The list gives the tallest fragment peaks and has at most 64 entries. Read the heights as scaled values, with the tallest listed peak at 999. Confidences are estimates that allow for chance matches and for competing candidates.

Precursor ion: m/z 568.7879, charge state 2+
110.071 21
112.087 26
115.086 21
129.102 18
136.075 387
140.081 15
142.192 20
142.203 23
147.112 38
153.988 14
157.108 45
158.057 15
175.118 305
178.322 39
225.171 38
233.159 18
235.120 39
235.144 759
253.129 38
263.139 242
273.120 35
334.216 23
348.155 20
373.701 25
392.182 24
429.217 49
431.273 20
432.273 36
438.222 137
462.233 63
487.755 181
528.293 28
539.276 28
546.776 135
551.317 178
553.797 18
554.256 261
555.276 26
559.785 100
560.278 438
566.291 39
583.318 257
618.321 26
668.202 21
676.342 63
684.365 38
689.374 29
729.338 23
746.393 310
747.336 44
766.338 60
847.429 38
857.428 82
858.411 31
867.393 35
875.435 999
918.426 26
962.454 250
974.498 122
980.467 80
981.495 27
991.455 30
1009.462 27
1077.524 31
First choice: RLTPDTYDR
Estimated confidence: very strong
Other contenders: none close
PTMs: none | Molecular formula: C48H77N15O17 | Error: -0.8 ppm | Bond coverage: 6 of 8 | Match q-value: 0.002 | Measured neutral mass: 1135.561 Da | Residues the ladder does not order: L2-T3, P4-D5
Labelled peaks:
110.071 21 (unknown)
112.087 26 (imm(R-NH3))
115.086 21 (unknown)
129.102 18 (unknown)
136.075 387 (imm(Y))
140.081 15 (unknown)
142.192 20 (unknown)
142.203 23 (unknown)
147.112 38 (unknown)
153.988 14 (unknown)
157.108 45 (y_1-H2O)
158.057 15 (unknown)
175.118 305 (y_1)
178.322 39 (unknown)
225.171 38 (unknown)
233.159 18 (unknown)
235.120 39 (unknown)
235.144 759 (unknown)
253.129 38 (unknown)
263.139 242 (unknown)
273.120 35 (y_2-NH3)
334.216 23 (unknown)
348.155 20 (unknown)
373.701 25 (unknown)
392.182 24 (unknown)
429.217 49 (unknown)
431.273 20 (unknown)
432.273 36 (unknown)
438.222 137 (unknown)
462.233 63 (unknown)
487.755 181 (unknown)
528.293 28 (unknown)
539.276 28 (unknown)
546.776 135 (unknown)
551.317 178 (unknown)
553.797 18 (unknown)
554.256 261 (y_4)
555.276 26 (unknown)
559.785 100 (prec-H2O++)
560.278 438 (prec-NH3++)
566.291 39 (b_5-NH3)
583.318 257 (b_5)
618.321 26 (unknown)
668.202 21 (unknown)
676.342 63 (unknown)
684.365 38 (b_6)
689.374 29 (unknown)
729.338 23 (unknown)
746.393 310 (unknown)
747.336 44 (unknown)
766.338 60 (y_6)
847.429 38 (b_7)
857.428 82 (unknown)
858.411 31 (unknown)
867.393 35 (unknown)
875.435 999 (unknown)
918.426 26 (unknown)
962.454 250 (b_8)
974.498 122 (unknown)
980.467 80 (y_8)
981.495 27 (unknown)
991.455 30 (unknown)
1009.462 27 (unknown)
1077.524 31 (unknown)

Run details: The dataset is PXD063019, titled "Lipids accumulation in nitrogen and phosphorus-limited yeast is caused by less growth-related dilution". The study's record names Yarrowia lipolytica and Rhodotorula toruloides. Peptides were generated by digestion with trypsin. Peptide fragmentation: HCD.